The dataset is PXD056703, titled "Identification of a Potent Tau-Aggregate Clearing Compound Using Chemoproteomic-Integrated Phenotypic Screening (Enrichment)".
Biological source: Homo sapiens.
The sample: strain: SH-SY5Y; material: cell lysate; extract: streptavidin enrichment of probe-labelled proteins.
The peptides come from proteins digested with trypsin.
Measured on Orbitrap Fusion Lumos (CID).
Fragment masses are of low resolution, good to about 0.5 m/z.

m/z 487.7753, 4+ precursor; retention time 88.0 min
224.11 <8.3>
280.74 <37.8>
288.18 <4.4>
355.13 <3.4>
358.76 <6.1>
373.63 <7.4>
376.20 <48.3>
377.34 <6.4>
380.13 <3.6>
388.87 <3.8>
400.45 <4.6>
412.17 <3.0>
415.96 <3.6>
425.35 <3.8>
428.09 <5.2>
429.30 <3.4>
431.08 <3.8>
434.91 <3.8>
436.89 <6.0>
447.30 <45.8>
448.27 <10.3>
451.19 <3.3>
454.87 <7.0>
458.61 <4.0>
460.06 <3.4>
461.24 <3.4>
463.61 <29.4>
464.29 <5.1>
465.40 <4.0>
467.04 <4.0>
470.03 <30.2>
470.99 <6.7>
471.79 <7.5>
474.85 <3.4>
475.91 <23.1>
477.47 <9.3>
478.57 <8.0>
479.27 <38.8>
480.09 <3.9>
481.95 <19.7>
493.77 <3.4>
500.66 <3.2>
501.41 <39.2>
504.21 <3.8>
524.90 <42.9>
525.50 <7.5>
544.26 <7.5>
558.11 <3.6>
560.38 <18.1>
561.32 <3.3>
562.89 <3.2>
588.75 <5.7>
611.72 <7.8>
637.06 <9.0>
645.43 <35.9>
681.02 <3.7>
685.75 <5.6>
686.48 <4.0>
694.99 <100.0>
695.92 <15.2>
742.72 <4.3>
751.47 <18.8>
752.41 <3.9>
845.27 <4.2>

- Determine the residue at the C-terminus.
  K (lysine).

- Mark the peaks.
  376.20 (y1) | 447.30 (y2) | 224.11 (y2(2+)) | 560.38 (y3) | 280.74 (y3(2+)) | 694.99 (b10(2+)) | 751.47 (b11(2+)) | 645.43 (y10(2+) or b9(2+)) | 377.34 (y1 13C) | 448.27 (y2 13C) | 561.32 (y3 13C)

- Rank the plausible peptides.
  * WK(+229.16)DSDEADLVLAK(+229.16): 0.99

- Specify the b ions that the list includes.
  b10 and b11.

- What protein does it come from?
  Chromobox protein homolog 3 (CBX3, Q13185), residues 142 to 154.